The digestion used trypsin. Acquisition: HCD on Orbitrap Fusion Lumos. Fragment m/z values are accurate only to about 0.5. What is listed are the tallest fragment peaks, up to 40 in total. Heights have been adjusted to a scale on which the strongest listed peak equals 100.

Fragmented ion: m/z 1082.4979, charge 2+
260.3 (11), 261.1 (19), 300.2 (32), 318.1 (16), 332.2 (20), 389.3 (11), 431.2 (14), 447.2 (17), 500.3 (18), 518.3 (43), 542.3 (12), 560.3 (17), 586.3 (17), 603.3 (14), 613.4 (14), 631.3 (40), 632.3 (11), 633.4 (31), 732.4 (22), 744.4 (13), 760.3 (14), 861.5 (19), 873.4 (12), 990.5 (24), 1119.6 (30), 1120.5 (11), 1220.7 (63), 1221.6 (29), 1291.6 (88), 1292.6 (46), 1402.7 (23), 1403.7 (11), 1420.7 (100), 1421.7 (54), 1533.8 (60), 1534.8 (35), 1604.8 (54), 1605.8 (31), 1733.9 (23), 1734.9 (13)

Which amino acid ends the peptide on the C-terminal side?
Lysine, written K.

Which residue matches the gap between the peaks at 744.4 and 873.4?
A gap of 129.0 fits glutamate (E), residue mass 129.0.

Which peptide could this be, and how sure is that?
  IGEMEALEATEEEVDEEIK | 99%

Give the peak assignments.
260.3 (y2), 300.2 (b3), 389.3 (y3), 431.2 (b4), 500.3 (y4-H2O), 518.3 (y4), 542.3 (b5-H2O), 560.3 (b5), 603.3 (a6), 613.4 (b6-H2O), 631.3 (b6), 632.3 (b6 M+1), 633.4 (y5), 732.4 (y6), 744.4 (b7), 861.5 (y7), 873.4 (b8), 990.5 (y8), 1119.6 (y9), 1120.5 (y9 M+1), 1220.7 (y10), 1221.6 (y10 M+1), 1291.6 (y11), 1292.6 (y11 M+1), 1402.7 (y12-H2O), 1420.7 (y12), 1421.7 (y12 M+1), 1533.8 (y13), 1534.8 (y13 M+1), 1604.8 (y14), 1605.8 (y14 M+1), 1733.9 (y15), 1734.9 (y15 M+1)

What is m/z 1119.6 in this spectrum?
Ion: y9. m/z: 1119.6. Corresponds to the last 9 residues (EEEVDEEIK), charge 1+.

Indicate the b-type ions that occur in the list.
b3, b4, b5, b6, b7 and b8.

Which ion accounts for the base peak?
m/z 1420.7, ion y12, the last 12 residues (EATEEEVDEEIK), charge 1+.

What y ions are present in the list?
y2, y3, y4, y5, y6, y7, y8, y9, y10, y11, y12, y13, y14 and y15.